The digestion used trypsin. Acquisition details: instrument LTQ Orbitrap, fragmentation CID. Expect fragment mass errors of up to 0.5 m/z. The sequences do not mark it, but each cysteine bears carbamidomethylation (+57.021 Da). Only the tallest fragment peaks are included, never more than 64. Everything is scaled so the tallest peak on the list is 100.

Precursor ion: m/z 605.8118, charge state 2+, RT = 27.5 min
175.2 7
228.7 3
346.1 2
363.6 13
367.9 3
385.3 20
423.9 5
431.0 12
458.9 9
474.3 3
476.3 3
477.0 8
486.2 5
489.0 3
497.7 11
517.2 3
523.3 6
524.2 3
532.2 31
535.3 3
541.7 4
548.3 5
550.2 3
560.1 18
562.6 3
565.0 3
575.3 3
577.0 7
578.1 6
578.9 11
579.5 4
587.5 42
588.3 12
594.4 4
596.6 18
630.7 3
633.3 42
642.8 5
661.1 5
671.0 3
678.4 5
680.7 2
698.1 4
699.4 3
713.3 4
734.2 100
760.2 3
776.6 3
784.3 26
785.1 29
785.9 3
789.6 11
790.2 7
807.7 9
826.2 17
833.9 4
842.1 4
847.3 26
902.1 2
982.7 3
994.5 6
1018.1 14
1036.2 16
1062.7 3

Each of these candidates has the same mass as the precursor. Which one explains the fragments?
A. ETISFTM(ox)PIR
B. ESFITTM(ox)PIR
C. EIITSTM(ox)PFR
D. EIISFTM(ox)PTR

Answer: B
The b and y ions that match come to 9 for A, 15 for B, 3 for C and 3 for D.

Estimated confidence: 99%
Annotation:
385.3: y3+
532.2: y4+
633.3: y5+
734.2: y6+
847.3: y7+
994.5: y8+
497.7: y8++
477.0: b4+
826.2: b7+
1036.2: b9+
346.1: b3-H2O+
560.1: b5-H2O+
661.1: b6-H2O+
550.2: a5+
596.6: precursor-H2O++